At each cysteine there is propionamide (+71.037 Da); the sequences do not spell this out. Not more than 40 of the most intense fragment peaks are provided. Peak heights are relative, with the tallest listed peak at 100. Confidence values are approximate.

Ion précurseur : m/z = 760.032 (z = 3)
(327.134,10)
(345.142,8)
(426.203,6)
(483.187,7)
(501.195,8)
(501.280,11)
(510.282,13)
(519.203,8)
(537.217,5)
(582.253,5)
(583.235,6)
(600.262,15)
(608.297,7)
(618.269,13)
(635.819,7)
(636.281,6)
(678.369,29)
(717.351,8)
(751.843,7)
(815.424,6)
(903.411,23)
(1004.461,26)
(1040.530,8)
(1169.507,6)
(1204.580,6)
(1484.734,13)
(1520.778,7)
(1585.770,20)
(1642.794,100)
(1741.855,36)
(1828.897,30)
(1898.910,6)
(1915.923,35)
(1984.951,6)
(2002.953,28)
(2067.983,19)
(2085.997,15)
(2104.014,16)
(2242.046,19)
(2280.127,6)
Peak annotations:
510.28 y4
678.37 y6
815.42 y7
1040.53 y10
635.82 y12++
1484.73 y14
1585.77 y15
1642.79 y16
1741.86 y17
1828.90 y18
1915.92 y19
2002.95 y20
2104.01 y21
537.22 b6
636.28 b7
1898.91 y19-NH3
1984.95 y20-H2O
2086.00 y21-H2O
345.14 b4-H2O
519.20 b6-H2O
618.27 b7-H2O
Candidate: SSTSSSVGTDVTEGPAHPAPHTR - 99%
PTMs: none | Explained intensity: 67% | Bond coverage: 13 of 22 | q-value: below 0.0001 | Species: Homo sapiens | Order not fixed by the main ion series: D10-V11, T12-E13, G14-A16, P18-A19, P20-R23

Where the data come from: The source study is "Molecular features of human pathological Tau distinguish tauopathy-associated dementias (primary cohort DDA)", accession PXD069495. organism=Homo sapiens. The sample: material: cerebral cortex; clinical group: chronic traumatic encephalopathy; extract: sarkosyl-insoluble fraction. For digestion, trypsin was used. Measurements were performed with timsTOF Pro as the instrument.